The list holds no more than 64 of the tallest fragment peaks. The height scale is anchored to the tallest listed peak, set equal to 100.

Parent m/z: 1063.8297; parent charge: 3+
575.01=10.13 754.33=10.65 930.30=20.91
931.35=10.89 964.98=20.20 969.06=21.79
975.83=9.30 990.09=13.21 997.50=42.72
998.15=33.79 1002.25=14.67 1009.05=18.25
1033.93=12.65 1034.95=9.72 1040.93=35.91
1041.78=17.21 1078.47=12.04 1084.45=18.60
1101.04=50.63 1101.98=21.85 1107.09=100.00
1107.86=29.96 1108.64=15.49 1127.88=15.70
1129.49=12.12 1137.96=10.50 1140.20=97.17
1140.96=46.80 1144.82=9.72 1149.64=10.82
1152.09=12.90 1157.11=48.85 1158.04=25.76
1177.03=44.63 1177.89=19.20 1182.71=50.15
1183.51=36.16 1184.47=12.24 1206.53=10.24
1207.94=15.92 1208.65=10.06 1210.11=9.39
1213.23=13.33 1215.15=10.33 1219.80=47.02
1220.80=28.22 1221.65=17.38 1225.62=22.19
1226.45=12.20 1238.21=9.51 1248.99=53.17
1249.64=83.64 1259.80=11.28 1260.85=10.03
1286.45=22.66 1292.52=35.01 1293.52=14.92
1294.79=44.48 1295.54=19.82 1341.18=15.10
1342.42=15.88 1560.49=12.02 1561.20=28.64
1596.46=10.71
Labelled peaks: none
Call: unidentified
Precursor neutral mass: 3188.467 Da

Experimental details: The digesting enzyme was trypsin. Ion dissociation was performed by CID. Low-resolution MS/MS; allow 0.5 m/z on fragment masses.